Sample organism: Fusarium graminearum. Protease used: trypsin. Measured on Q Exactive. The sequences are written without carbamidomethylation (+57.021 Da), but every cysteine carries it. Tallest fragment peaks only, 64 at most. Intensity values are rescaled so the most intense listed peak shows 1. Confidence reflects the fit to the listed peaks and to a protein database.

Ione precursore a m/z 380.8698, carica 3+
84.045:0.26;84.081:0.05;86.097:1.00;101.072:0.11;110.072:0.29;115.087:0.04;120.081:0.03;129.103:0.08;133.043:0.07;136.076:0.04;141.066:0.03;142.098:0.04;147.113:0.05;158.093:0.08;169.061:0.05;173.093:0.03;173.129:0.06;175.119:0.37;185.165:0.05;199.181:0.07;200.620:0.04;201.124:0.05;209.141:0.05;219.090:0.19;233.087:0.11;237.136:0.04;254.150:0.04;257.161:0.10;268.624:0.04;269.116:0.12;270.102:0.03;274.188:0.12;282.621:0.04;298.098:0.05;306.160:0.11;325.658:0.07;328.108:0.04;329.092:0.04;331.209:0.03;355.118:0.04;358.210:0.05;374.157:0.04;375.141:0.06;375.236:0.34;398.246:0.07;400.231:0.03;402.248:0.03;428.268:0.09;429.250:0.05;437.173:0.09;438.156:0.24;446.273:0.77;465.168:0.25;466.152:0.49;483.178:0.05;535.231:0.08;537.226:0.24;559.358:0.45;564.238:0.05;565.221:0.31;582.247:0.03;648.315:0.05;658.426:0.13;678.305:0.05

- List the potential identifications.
  QGCHVIATVR 99%

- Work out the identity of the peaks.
  imm(Q-17) at 84.045, imm(L/I) at 86.097, a1 at 101.072, imm(H) at 110.072, imm(C(cam)) at 133.043, a2 at 158.093, b2-17 at 169.061, int. AT at 173.093, int. TV-28 at 173.129, y1 at 175.119, int. TV at 201.124, int. HV-28 at 209.141, b4-18^2+ at 233.087, int. HV at 237.136, y2-17 at 257.161, int. CH-28 at 270.102, y2 at 274.188, b5-18^2+ at 282.621, int. CH at 298.098, b3-18 at 328.108, b3-17 at 329.092, int. GCH at 355.118, y3-17 at 358.210, y3 at 375.236, y7^2+ at 398.246, y4-17 at 429.250, y4 at 446.273, b4-18 at 465.168, b4-17 at 466.152, b4 at 483.178, y5 at 559.358, b5-18 at 564.238, b5-17 at 565.221, b5 at 582.247, y6 at 658.426, b6-17 at 678.305